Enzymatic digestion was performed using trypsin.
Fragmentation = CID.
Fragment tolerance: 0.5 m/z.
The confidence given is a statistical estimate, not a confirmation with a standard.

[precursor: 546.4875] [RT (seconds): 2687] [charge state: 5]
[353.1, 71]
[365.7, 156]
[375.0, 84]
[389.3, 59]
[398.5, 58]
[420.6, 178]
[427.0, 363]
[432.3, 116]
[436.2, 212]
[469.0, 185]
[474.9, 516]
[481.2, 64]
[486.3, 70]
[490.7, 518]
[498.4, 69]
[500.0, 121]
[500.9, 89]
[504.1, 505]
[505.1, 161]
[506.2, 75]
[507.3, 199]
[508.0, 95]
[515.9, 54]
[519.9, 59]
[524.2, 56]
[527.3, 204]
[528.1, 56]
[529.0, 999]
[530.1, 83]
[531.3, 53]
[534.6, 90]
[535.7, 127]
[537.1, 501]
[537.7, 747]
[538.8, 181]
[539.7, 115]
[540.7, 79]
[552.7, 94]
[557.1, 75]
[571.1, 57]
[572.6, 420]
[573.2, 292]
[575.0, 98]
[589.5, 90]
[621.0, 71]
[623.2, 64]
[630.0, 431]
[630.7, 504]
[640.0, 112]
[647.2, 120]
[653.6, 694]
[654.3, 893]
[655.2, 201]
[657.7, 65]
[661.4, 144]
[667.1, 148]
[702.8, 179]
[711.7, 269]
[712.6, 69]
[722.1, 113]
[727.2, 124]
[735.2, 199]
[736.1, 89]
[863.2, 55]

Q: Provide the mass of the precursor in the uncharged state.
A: Using (m/z − 1.00728) × 5, the mass is 2727.401 Da.

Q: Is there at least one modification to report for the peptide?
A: No, there is none to report.

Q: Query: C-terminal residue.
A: Arginine, symbol R.

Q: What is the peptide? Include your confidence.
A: LPAAHVIHTVGPIYDGDKNPEESLR 99%

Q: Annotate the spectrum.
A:
420.6,b_8²⁺
490.7,b_5
573.2,y_10²⁺
589.5,b_6
630.7,y_11²⁺
654.3,b_13²⁺
702.8,b_7

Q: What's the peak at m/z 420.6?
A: Ion b_8²⁺ is the peak at m/z 420.6: the first 8 residues (LPAAHVIH), charge 2+.

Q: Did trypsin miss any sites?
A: 1, C-terminal to K18.